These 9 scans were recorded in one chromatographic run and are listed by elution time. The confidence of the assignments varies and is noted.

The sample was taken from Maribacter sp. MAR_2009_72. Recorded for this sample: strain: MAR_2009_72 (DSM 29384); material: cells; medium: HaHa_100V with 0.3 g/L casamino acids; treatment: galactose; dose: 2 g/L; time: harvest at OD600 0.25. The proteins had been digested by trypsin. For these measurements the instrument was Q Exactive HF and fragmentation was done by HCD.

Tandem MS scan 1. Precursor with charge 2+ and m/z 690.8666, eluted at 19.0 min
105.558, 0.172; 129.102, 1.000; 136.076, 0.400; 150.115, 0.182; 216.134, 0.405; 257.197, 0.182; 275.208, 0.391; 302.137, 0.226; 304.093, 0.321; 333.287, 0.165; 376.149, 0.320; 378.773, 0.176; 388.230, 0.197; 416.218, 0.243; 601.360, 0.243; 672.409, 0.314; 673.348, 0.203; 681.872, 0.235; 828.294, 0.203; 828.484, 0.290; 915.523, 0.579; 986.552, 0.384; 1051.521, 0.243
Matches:
1. ETYASGVASPAAKK at M+1 [90%]
Fragment annotation:
mz,ion
129.102,y1-H2O
136.076,imm(Y)
257.197,y2-H2O
275.208,y2
376.149,b3-H2O
601.360,y6
672.409,y7
828.484,y9
915.523,y10
986.552,y11

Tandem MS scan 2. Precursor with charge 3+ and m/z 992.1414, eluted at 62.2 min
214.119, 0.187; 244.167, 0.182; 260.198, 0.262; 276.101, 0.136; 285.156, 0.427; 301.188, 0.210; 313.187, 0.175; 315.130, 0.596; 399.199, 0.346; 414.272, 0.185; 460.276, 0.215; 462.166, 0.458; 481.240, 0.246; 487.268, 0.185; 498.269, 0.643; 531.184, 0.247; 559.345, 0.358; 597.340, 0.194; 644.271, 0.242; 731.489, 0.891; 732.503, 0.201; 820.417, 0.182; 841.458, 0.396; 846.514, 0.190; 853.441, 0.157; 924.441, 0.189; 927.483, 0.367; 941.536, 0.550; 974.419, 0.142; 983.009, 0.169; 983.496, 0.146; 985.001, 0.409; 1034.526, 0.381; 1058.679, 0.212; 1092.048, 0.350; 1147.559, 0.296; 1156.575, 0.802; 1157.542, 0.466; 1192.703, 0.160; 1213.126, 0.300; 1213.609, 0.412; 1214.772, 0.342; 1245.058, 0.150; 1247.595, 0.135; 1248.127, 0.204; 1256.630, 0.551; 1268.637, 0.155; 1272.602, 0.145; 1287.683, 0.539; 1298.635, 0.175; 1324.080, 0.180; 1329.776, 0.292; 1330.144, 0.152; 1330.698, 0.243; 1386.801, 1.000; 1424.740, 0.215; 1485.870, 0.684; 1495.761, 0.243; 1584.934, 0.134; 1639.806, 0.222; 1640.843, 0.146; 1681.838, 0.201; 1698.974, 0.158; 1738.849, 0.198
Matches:
1. DAQM(+15.99)SIEDVDTINTHGTSTPLGDVAELK at M+1 [99%]
Fragment annotation:
mz,ion
260.198,y2
276.101,int QM(+15.99)
315.130,b3
460.276,y4
462.166,b4
531.184,b5-H2O
559.345,y5
644.271,b6-H2O
820.417,y16++
927.483,y18++
941.536,y9
985.001,y19++
1034.526,y20++
1092.048,y21++
1147.559,y22-H2O++
1156.575,y22++
1213.126,y23++
1248.127,y24-NH3++
1256.630,y24++
1287.683,y13
1330.144,y25++
1424.740,y14

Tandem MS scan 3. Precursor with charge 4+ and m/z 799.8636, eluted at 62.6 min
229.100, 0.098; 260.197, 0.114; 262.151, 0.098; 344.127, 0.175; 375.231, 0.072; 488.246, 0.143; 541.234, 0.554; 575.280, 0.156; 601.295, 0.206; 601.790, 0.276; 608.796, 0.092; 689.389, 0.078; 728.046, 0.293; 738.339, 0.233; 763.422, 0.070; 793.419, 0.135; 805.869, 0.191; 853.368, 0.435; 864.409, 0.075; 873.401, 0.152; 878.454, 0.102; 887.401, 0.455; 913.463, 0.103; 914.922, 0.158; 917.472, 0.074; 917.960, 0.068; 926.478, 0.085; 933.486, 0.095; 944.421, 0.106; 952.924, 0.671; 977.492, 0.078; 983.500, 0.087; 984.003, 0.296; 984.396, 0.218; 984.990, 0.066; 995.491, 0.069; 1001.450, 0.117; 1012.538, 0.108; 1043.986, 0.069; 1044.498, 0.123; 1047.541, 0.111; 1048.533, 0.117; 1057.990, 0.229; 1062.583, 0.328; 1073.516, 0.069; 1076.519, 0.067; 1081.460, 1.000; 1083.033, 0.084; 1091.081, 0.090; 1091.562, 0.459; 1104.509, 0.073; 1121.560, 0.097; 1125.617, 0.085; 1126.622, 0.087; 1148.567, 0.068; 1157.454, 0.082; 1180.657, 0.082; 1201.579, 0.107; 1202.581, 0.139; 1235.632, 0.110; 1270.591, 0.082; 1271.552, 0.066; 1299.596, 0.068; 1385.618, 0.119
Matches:
1. KYGTFDWNREQAGGYMPIPMDYSPESR at M+1 [90%]
Fragment annotation:
mz,ion
229.100,int MP
262.151,y2
344.127,int PMD
488.246,y4
541.234,y9++
575.280,y5
738.339,y6
805.869,b14++
853.368,y7
887.401,b15++
952.924,b16++
1001.450,b17++
1057.990,b18++
1081.460,y9

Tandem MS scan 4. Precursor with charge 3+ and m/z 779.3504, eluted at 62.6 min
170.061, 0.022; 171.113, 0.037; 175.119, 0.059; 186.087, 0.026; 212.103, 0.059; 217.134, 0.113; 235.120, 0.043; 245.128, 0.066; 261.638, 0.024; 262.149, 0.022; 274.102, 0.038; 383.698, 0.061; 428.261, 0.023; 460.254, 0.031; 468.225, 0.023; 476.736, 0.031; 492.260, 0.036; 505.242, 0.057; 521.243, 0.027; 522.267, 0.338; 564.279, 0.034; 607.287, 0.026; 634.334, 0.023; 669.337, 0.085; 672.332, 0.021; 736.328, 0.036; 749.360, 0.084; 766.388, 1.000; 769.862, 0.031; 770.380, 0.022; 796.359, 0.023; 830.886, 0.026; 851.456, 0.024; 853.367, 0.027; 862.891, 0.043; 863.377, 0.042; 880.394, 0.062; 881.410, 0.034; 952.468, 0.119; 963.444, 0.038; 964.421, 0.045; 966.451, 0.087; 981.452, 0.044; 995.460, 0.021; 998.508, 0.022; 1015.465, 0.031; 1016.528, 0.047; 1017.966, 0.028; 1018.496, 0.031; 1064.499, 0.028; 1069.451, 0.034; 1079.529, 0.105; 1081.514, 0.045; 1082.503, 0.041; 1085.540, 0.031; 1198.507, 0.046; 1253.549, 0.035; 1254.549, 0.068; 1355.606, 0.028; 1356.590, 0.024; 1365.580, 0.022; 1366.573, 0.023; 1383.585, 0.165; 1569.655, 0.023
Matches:
1. NAPHTLDMTTGDEWPFPYSR at M+1 [99%]
Fragment annotation:
mz,ion
175.119,y1
186.087,b2
235.120,int PH
245.128,y2-NH3
261.638,y4++
262.149,y2
274.102,int TGD
383.698,y6++
468.225,y7-NH3++
476.736,y7++
505.242,y4-NH3
521.243,b5
522.267,y4
564.279,int PHTLD
634.334,b6
669.337,y5
749.360,b7
766.388,y6
863.377,b8-NH3
880.394,b8
952.468,y7
963.444,b9-H2O
964.421,b9-NH3
981.452,b9
1017.966,y17-H2O++
1064.499,b10-H2O
1081.514,y8
1082.503,b10
1253.549,y10
1254.549,b12
1365.580,b13-H2O
1366.573,b13-NH3
1383.585,b13
1569.655,b14

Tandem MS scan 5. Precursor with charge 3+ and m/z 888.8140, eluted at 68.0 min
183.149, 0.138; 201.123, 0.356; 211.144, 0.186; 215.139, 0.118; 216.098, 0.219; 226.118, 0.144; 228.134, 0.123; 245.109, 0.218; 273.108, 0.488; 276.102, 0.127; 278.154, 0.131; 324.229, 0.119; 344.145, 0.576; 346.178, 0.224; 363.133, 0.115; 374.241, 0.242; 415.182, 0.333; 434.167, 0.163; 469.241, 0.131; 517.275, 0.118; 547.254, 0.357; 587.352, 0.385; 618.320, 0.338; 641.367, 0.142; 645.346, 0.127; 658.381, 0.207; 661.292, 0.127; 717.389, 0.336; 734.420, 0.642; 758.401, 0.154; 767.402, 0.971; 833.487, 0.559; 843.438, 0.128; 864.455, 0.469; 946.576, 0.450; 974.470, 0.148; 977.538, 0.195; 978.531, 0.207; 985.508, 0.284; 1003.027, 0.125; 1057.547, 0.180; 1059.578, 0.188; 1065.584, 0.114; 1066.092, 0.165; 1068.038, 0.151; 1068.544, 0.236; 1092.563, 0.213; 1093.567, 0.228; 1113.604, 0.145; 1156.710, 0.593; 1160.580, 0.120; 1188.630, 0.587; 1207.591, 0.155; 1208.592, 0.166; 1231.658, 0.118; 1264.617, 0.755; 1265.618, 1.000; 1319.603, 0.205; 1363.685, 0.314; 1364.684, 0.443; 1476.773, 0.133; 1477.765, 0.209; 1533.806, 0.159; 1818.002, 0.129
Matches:
1. SAGM(+15.99)AVANKPGGTSFNPLLVFGGVGLGK at M+2 [80%]
Fragment annotation:
mz,ion
216.098,b3
228.134,int GLG
276.102,int AGM(+15.99)
324.229,int PLL
363.133,b4
374.241,y4
434.167,b5
469.241,b6-CH4SO
547.254,int PGGTSF
587.352,y7
717.389,y8-NH3
734.420,y8
833.487,y9
946.576,y10
1065.584,y22++
1066.092,y22++ M+1
1156.710,y12

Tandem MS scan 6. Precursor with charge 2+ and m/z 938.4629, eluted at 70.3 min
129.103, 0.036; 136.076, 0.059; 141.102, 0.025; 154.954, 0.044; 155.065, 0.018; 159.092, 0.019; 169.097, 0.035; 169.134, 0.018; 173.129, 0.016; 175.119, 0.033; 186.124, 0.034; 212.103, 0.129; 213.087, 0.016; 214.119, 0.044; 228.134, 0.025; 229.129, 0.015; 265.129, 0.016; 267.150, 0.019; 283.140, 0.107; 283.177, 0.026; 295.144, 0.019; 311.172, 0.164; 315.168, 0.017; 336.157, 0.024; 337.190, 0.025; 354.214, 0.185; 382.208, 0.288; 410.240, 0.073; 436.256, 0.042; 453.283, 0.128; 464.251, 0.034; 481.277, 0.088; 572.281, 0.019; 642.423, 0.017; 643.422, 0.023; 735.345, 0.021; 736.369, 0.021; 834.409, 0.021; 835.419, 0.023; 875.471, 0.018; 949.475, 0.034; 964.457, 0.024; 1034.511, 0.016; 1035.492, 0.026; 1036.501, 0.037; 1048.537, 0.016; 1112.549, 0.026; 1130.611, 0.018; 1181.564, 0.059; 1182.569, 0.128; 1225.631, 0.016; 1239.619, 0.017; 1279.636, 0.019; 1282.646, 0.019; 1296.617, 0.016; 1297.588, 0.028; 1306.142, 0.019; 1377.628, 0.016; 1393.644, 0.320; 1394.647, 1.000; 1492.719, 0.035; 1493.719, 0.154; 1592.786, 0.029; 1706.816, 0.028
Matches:
1. APNVVPDFAEVYYYAR at M+2 [99%]
Fragment annotation:
mz,ion
136.076,imm(Y)
141.102,a2
169.097,b2
175.119,y1
229.129,y2-NH3
265.129,b3-H2O
283.140,b3
311.172,int PNV
354.214,a4
382.208,b4
410.240,int PNVV
453.283,a5
464.251,b5-NH3
481.277,b5
572.281,y4
735.345,y5
834.409,y6
835.419,y6 M+1
1181.564,y9
1182.569,y9 M+1
1393.644,y11
1394.647,y11 M+1
1492.719,y12
1493.719,y12 M+1

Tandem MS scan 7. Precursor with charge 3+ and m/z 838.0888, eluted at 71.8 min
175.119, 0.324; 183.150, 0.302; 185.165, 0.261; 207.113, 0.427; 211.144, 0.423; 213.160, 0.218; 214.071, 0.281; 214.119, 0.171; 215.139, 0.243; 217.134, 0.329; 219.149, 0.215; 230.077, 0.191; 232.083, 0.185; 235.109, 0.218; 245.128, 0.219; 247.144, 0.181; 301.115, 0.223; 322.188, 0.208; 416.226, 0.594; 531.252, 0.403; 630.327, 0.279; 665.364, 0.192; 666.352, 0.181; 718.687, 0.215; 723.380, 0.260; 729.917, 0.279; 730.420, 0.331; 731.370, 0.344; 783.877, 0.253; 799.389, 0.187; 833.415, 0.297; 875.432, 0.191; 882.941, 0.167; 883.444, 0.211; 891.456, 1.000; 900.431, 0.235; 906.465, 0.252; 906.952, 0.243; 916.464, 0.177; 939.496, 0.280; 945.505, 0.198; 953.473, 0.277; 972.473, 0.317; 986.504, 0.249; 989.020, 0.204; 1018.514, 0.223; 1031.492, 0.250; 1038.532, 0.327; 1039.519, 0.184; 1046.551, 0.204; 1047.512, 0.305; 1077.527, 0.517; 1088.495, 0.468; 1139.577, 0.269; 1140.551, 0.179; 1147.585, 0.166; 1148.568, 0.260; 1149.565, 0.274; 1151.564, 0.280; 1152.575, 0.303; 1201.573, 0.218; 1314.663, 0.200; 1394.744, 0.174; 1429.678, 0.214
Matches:
1. YADGQVLVVHDLLGMTHEFNPR at M+1 [98%]
Fragment annotation:
mz,ion
175.119,y1
207.113,a2
235.109,b2
301.115,int DGQ
783.877,y13++
799.389,y6
833.415,y14++
882.941,y15++
883.444,y15++ M+1
900.431,y7
916.464,b17-H2O++
939.496,y16++
945.505,b9
989.020,y17++
1031.492,y8
1088.495,y9
1201.573,y10
1314.663,y11
1429.678,y12

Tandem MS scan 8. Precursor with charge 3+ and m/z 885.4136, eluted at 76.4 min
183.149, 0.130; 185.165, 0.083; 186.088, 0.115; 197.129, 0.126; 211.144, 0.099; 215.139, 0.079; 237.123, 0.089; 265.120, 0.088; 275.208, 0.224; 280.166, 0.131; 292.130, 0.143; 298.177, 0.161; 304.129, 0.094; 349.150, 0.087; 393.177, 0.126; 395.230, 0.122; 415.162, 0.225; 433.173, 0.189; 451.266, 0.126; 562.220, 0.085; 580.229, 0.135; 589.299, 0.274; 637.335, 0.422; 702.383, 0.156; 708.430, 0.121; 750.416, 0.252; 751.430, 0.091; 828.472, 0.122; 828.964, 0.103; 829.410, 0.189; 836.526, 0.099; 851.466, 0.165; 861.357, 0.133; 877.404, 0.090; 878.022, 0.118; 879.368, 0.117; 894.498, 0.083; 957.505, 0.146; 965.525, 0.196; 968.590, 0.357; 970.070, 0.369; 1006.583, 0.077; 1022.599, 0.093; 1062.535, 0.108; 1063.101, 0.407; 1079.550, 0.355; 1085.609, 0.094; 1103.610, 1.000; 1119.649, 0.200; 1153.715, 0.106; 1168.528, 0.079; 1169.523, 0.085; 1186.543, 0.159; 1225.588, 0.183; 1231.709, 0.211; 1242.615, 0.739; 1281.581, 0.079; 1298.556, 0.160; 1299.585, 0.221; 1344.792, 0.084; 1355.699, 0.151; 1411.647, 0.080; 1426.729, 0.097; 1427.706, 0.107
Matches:
1. ELKDDDYYGQAIYNNTIGEYLR at M+1 [90%]
Fragment annotation:
mz,ion
215.139,a2
349.150,int YGQ
451.266,y3
637.335,y5
750.416,y6
851.466,y7
861.357,b7-H2O
879.368,b7
1062.535,y9-NH3
1079.550,y9
1225.588,y10-NH3
1242.615,y10
1298.556,b11
1355.699,y11
1411.647,b12
1426.729,y12

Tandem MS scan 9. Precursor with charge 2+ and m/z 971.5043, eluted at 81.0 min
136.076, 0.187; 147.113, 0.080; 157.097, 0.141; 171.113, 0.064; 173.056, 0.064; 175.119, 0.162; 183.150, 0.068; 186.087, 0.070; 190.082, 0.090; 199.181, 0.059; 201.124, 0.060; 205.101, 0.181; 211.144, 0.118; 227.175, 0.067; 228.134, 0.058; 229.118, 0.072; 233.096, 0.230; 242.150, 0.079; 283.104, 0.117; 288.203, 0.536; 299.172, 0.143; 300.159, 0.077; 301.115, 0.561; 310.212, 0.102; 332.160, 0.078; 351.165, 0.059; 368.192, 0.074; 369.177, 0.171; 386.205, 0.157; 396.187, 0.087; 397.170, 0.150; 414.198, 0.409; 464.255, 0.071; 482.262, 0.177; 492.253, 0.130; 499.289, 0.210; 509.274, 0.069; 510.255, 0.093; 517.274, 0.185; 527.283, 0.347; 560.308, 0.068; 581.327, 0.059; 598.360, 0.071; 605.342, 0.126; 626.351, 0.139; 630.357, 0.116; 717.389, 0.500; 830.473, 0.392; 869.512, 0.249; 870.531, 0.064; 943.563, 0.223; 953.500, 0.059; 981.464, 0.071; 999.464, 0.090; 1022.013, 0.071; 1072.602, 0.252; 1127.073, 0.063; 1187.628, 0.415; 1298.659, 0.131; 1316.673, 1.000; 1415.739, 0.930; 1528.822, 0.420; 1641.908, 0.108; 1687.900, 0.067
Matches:
1. N(+0.98)GQLLVEDEILSINDLR [95%]
Fragment annotation:
mz,ion
173.056,b2
175.119,y1
186.087,int GQ
199.181,int LL-CO
201.124,int LS
227.175,int LL
228.134,int IN
229.118,int VE
242.150,int QL
283.104,b3-H2O
288.203,y2
299.172,int GQL
301.115,b3
386.205,y3-NH3
396.187,b4-H2O
397.170,b4-NH3
414.198,b4
499.289,a5
509.274,b5-H2O
510.255,b5-NH3
517.274,y4
527.283,b5
598.360,a6
626.351,b6
630.357,y5
717.389,y6
830.473,y7
943.563,y8
999.464,b9
1072.602,y9
1187.628,y10
1298.659,y11-H2O
1316.673,y11
1415.739,y12
1528.822,y13
1641.908,y14